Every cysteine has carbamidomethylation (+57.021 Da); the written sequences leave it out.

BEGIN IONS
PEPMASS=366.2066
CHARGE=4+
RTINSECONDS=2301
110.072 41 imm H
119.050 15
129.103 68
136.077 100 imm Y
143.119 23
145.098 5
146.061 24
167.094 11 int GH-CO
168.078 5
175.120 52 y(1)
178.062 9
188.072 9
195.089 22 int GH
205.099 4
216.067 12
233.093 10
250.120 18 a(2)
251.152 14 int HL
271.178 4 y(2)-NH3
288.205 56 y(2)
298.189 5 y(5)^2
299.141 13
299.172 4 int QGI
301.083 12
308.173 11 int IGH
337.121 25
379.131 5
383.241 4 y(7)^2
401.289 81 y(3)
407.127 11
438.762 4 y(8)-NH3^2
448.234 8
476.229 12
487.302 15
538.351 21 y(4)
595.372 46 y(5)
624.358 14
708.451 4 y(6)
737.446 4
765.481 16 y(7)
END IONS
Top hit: NYYKQGIGHLLR [0.99]
Monoisotopic mass: 1460.7888 Da
Error: +5.8 ppm
Explained intensity: 63%
Protein's organism: Homo sapiens
Measured neutral mass: 1460.797 Da
Residues whose order the peaks leave open: N1-Q5

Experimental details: The biological source of the sample is Homo sapiens. Protein digestion was performed with trypsin. Fragmentation mode: HCD.